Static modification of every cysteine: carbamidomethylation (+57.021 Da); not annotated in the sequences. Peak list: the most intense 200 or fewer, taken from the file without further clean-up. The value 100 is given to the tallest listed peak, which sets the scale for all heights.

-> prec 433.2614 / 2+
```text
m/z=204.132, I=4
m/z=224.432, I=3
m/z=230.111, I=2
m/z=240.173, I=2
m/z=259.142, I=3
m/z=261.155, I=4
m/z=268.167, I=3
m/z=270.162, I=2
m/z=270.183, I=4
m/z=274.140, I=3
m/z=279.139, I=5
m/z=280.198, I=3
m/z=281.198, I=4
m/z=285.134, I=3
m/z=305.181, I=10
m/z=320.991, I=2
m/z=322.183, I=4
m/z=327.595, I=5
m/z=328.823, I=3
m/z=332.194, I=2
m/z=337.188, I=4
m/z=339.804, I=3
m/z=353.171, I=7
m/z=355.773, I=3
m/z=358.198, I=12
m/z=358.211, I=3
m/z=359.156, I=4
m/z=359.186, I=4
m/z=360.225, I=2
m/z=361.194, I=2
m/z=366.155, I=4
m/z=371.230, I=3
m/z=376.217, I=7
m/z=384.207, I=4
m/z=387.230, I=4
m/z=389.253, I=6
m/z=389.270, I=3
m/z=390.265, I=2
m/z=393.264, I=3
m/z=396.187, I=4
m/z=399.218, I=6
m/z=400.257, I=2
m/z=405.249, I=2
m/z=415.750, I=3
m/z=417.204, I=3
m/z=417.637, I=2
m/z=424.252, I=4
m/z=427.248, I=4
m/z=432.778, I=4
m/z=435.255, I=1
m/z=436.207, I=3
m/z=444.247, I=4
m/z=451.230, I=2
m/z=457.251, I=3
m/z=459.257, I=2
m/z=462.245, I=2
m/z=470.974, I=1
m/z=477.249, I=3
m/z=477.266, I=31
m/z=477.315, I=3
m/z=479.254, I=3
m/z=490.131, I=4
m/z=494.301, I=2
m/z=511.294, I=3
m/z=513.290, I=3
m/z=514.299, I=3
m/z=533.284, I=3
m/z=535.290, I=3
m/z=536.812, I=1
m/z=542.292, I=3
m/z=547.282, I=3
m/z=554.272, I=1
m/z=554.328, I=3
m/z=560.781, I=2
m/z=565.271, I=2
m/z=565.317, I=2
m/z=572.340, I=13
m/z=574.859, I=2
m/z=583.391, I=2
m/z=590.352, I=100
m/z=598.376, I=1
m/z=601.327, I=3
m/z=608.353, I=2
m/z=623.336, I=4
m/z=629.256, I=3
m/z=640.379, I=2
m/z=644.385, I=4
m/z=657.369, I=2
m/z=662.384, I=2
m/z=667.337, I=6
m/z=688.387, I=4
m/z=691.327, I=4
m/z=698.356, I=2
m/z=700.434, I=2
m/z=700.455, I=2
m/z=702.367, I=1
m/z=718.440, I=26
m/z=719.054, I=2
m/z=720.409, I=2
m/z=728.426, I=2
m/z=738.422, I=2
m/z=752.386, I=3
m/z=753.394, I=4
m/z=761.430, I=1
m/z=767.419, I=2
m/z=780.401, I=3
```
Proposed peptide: FKLTATGK (confidence 99%)
Elemental formula: C40H68N10O11
Precursor mass error: +1.6 ppm
Bonds covered: 6 of 7
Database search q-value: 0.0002
From protein: Large ribosomal subunit protein bL35 (rpmI, B8H309)
Organism: Caulobacter vibrioides
Measured neutral mass: 864.508 Da
Order not fixed by the main ion series: G7-K8
Interpreted peaks:
y2 204.13
int. ATG 230.11
b2-NH3 259.14
int. TAT 274.14
y3 305.18
y4-H2O 358.21
y4-NH3 359.19
y4 376.22
b3 389.25
p-H2O^2 424.25
y5-H2O 459.26
y5 477.27
y6-H2O 572.34
y6 590.35
b6-H2O 644.39
b6 662.38
y7-H2O 700.43
b7-NH3 702.37
y7 718.44

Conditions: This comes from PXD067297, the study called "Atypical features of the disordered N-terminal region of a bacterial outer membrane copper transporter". The analysed material came from Caulobacter vibrioides NA1000. Recorded for this sample: strain: NA1000; medium: PYE. Enzymatic digestion was performed using trypsin. Instrument: timsTOF Pro.